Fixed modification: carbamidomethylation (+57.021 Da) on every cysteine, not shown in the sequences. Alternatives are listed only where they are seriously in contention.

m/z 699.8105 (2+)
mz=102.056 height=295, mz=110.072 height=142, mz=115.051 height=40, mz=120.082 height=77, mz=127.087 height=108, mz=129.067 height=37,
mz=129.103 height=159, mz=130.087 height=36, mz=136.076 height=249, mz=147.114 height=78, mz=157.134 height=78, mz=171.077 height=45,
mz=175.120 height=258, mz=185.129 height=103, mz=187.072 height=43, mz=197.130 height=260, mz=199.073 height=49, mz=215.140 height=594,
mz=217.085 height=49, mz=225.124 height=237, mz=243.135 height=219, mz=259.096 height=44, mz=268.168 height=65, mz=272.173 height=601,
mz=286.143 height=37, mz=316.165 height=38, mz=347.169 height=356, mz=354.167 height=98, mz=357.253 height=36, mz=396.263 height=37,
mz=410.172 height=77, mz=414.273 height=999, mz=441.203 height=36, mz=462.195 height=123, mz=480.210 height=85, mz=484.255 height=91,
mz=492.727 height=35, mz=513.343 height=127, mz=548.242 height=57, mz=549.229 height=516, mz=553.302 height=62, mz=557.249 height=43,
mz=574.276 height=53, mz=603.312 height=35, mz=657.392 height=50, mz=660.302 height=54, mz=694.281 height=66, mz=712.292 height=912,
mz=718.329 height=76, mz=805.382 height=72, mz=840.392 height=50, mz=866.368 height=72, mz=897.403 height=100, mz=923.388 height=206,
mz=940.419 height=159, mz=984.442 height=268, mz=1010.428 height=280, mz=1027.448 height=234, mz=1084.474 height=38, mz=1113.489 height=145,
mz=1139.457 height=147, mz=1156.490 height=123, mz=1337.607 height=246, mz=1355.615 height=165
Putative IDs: none found
Precursor neutral mass: 1397.606 Da

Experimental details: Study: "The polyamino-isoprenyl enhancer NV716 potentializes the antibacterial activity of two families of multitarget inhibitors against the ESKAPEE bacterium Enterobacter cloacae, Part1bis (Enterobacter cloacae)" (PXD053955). The sample was obtained from Enterobacter cloacae. Experimental condition: strain: ATCC 23355; material: cell lysate; extract: streptavidin enrichment of click-labelled proteins. Proteins were proteolysed with trypsin. Acquired on Q Exactive Plus. The peak lists were processed by MaxQuant, which moves fragments of known charge to their 1+ m/z.